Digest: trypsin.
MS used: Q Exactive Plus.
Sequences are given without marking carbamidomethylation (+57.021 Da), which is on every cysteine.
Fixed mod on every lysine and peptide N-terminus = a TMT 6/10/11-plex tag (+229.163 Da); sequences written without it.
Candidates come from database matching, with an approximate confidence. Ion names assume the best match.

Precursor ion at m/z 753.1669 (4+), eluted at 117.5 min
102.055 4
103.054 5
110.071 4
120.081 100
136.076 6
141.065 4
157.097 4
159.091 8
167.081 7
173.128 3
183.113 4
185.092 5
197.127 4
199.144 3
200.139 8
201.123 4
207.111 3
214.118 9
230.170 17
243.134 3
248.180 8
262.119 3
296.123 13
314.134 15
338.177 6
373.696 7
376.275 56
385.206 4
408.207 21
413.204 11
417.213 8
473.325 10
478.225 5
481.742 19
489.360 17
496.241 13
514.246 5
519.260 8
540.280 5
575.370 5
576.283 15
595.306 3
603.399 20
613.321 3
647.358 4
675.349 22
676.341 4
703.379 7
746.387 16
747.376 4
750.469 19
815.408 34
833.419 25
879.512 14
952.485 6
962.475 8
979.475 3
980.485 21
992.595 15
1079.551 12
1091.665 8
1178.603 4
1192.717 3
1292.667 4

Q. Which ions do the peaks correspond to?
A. 102.055 (imm E); 120.081 (imm F); 157.097 (int GV); 167.081 (int PS-H2O); 173.128 (int VT-CO); 183.113 (int VT-H2O); 185.092 (int PS); 199.144 (int VV); 201.123 (int VT); 214.118 (int VN); 230.170 (whole tag); 243.134 (int LE); 262.119 (int FN); 296.123 (int PSE-H2O); 314.134 (int PSE); 376.275 (y1); 413.204 (int PSEV); 489.360 (y2); 514.246 (int PSEVT); 519.260 (b3); 576.283 (b4); 603.399 (y3); 613.321 (int PSEVTV); 647.358 (a5); 675.349 (b5); 746.387 (b6); 750.469 (y4); 815.408 (b7-H2O); 833.419 (b7); 879.512 (y5); 952.485 (a8); 962.475 (b8-H2O); 980.485 (b8); 992.595 (y6); 1079.551 (b9); 1091.665 (y7); 1192.717 (y8); 1292.667 (b11)

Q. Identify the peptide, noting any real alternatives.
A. SSDGVASFVVNLPSEVTVLEFNIK (confident, 99%)

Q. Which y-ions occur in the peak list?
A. y1, y2, y3, y4, y5, y6, y7 and y8.

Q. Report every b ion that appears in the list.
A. b3, b4, b5, b6, b7, b8, b9 and b11.

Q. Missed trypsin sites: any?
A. Count: 0.